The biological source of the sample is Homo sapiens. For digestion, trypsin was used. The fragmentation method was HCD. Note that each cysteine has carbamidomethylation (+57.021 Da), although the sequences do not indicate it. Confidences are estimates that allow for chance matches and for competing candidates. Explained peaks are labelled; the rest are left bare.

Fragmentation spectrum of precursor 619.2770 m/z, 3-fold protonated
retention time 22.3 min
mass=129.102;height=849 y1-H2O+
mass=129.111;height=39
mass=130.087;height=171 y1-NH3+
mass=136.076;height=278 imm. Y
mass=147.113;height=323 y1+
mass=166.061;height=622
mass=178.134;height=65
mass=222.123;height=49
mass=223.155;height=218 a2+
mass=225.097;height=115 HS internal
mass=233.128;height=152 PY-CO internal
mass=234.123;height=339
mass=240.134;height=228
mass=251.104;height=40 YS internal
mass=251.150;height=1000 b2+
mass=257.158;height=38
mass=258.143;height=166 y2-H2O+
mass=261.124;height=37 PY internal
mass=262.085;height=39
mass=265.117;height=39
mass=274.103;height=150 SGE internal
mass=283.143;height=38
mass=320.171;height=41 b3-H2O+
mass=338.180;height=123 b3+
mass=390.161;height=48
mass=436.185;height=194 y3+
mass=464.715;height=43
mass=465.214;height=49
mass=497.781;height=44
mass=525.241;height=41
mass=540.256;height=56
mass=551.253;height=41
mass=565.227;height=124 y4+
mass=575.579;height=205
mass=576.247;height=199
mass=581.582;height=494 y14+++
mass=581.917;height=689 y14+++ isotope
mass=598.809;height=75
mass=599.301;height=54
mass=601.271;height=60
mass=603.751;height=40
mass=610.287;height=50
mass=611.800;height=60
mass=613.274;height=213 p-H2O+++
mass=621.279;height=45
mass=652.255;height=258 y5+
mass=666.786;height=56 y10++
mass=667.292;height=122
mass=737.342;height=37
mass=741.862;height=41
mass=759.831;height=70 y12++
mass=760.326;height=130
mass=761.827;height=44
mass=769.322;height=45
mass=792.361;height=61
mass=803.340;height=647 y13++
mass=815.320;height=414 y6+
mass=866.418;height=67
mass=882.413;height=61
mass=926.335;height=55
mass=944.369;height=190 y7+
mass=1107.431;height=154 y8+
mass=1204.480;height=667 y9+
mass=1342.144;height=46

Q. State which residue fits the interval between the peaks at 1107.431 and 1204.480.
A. Difference 97.049, in line with proline (P) (residue mass 97.053).

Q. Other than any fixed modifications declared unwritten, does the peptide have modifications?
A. No modification to report.

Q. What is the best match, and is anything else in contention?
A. IHSGEKPYEYSECEK (almost certain)